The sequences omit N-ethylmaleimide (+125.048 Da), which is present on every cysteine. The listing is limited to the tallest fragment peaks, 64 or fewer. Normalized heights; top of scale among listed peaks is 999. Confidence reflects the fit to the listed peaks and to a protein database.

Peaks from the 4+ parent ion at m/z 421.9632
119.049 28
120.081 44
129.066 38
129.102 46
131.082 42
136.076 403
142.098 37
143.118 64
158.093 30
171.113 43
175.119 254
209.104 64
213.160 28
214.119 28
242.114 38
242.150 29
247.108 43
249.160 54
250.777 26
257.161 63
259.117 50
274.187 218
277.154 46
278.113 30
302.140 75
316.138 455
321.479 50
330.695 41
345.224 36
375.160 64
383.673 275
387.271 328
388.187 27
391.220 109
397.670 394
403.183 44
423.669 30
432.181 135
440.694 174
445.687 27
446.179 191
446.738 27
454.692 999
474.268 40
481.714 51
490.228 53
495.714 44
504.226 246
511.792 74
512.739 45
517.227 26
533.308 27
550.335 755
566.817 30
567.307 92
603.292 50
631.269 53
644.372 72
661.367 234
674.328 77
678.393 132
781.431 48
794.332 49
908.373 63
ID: HAGHNNYNVQYLVR
Chance of being right: 99%
Modified residues: none | Elemental formula: C74H109N25O21 | Calculated monoisotopic mass: 1683.8230 Da | Precursor mass error: +0.4 ppm | Explained intensity: 72% | Stretches of unproven order: H1-A2, G3-H4
Fragment assignments:
129.066,AG internal
136.076,Y immonium
158.093,y1-NH3+
175.119,y1+
209.104,b2+
213.160,LV internal
214.119,NV internal
249.160,YL-CO internal
257.161,y2-NH3+
259.117,b5++
274.187,y2+
277.154,YL internal
278.113,NY internal
316.138,b6++
387.271,y3+
397.670,b7++
403.183,b4+
445.687,b8-H2O++
446.179,b8-NH3++
454.692,b8++
495.714,b9-NH3++
504.226,b9++
517.227,b5+
533.308,y4-NH3+
550.335,y4+
631.269,b6+
661.367,y5-NH3+
678.393,y5+
794.332,b7+
908.373,b8+

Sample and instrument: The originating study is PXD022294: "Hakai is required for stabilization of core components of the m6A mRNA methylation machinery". The specimen is from Drosophila melanogaster. Recorded for this sample: strain: S2R+; material: cells; genotype: control knockdown (lacZ dsRNA). Proteins were subjected to digestion with trypsin. Precursors were fragmented using HCD; instrument: Q Exactive Plus.